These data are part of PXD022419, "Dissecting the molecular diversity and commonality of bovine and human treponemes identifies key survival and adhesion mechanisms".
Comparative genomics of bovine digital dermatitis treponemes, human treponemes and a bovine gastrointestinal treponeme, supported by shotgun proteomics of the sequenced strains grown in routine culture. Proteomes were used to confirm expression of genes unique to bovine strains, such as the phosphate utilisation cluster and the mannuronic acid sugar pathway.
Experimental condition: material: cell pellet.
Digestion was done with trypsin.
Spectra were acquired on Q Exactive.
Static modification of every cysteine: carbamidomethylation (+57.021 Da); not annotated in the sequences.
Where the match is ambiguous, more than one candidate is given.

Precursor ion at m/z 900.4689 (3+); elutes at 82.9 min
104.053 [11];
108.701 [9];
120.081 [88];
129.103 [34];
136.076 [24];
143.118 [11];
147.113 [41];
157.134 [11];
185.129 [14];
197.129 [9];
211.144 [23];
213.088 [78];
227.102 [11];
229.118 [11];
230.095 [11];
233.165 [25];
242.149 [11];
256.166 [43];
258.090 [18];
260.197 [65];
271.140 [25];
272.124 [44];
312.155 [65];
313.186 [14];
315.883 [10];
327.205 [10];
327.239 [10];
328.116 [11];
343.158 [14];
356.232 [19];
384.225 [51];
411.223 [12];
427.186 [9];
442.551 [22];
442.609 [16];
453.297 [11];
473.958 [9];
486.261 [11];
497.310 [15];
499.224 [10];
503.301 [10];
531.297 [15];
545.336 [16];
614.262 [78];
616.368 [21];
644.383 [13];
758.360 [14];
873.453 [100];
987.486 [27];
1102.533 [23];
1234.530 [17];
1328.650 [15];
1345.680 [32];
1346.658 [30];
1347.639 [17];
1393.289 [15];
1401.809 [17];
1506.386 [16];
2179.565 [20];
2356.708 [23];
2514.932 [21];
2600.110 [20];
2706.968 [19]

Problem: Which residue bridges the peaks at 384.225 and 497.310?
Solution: That is a gap of 113.085, so it matches leucine or isoleucine (L/I) (residue mass 113.084).

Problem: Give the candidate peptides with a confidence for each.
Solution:
1. AALAGIFIADPDVVLMDNPCAGLDIK (confident, 99%)

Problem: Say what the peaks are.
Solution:
mz,ion
104.053,imm. M
120.081,imm. F
129.103,y1-H2O+
147.113,y1+
242.149,internal LAG
256.166,b3+
260.197,y2+
312.155,internal PDV
313.186,internal ALAG
327.205,b4+
328.116,internal DPD
356.232,a5+
384.225,b5+
411.223,internal PDVV
427.186,internal DPDV
497.310,b6+
545.336,y5+
614.262,internal PCAGLD
616.368,y6+
644.383,b7+
873.453,y8+
987.486,y9+
1102.533,y10+
1328.650,y12-H2O+
1346.658,y12+

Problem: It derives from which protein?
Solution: ATP-binding cassette domain-containing protein (FUT82_11765, A0AAE6IVA2, Treponema phagedenis), residues 387 to 412 (other genes whose proteins hold it: 1).

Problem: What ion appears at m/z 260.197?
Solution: m/z 260.197 is due to y2+, that is, the last 2 residues (IK), charge 1+.

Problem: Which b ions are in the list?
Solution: b3, b4, b5, b6 and b7.